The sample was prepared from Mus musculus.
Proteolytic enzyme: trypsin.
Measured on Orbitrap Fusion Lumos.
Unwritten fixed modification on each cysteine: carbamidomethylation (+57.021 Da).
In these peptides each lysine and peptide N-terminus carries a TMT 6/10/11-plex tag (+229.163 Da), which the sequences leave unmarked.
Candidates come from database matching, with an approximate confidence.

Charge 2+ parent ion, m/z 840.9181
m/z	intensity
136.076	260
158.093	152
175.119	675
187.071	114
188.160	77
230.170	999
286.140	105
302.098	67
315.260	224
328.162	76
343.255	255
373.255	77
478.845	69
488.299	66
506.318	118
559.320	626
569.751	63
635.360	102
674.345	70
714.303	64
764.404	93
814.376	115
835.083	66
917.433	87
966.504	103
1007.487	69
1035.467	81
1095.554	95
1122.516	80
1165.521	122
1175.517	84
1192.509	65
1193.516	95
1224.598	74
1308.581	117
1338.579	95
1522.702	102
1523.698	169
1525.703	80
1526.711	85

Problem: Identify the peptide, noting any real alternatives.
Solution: LYEENEDGEVVR
Confidence in the match: 99%

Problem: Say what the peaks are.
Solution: y1 (175.119), y3 (373.255), y5 (559.320), y6 (674.345), y8 (917.433), y10 (1175.517), y11 (1338.579), b1 (343.255), b2 (506.318), b3 (635.360), b4 (764.404), b6 (1007.487), b7 (1122.516), b9 (1308.581), y1-17 (158.093), a1 (315.260), int. GE (187.071), int. GEV (286.140), int. EDG (302.098), imm. Y (136.076), intact tag (230.170)

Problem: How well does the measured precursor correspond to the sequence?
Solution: The mass error is +0.7 ppm, as the calculated m/z is 840.9175.